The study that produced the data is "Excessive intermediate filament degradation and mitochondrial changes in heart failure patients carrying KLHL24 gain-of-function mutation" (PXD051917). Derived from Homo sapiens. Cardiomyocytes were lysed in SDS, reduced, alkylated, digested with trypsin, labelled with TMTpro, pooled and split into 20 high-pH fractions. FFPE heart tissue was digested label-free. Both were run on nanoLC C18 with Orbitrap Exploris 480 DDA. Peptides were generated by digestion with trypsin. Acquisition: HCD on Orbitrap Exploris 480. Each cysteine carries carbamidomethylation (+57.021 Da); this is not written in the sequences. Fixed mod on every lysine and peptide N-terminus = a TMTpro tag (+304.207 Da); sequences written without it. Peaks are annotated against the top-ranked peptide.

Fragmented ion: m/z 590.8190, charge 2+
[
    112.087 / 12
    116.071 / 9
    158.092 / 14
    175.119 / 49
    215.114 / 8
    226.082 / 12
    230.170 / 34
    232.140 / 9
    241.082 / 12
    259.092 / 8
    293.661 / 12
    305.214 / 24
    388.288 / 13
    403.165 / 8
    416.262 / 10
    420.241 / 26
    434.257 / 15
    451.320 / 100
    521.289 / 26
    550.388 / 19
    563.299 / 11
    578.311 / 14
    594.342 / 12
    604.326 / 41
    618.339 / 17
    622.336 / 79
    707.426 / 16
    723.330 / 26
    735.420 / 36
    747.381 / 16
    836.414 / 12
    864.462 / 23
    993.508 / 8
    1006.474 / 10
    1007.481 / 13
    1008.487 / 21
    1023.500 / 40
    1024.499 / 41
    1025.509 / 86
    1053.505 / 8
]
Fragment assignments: 175.119 (y1 +R), 232.140 (y2 +G), 618.339 (y5 +CLL), 747.381 (y6 +E), 434.257 (b1 +E), 563.299 (b2 +E), 723.330 (b3 +C), 836.414 (b4 +L), 158.092 (y1-NH3), 215.114 (y2-NH3), 112.087 (imm R-NH3), 305.214 (whole tag)
First choice: EECLLGR
Confidence in the match: 0.99
Other possibilities: -
Mods: only the fixed ones | Precursor mass error: -0.7 ppm | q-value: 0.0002 | Protein: Tetraspanin-18 (TSPAN18, Q96SJ8)